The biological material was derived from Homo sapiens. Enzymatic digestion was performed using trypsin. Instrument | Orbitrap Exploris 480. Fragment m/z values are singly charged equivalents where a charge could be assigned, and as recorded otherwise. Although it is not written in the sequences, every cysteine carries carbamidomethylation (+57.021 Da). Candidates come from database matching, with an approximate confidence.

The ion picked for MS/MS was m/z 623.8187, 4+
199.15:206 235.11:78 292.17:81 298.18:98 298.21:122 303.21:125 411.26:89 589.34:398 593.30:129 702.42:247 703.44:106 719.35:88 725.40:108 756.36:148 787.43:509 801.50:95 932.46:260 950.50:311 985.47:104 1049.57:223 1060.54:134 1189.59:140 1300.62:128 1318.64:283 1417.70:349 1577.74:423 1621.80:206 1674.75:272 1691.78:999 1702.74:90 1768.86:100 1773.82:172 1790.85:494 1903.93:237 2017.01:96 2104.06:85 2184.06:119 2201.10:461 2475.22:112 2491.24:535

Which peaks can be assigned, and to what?
b2 = 292.17; internal-PSI = 298.18; y3 = 303.21; internal-PSII = 411.26; b5 = 589.34; b6 = 702.42; b7 = 801.50; y8 = 932.46; y9 = 1060.54; y10 = 1189.59; y11-H2O = 1300.62; y11 = 1318.64; y12 = 1417.70; y13 = 1577.74; y14-NH3 = 1674.75; y14 = 1691.78; y15-NH3 = 1773.82; y15 = 1790.85; y16 = 1903.93; y17 = 2017.01; y18 = 2104.06; y19-NH3 = 2184.06; y19 = 2201.10

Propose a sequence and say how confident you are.
KYPSIIVNCVEEKPKECN(+0.98)GVK
Certainty: high, 95%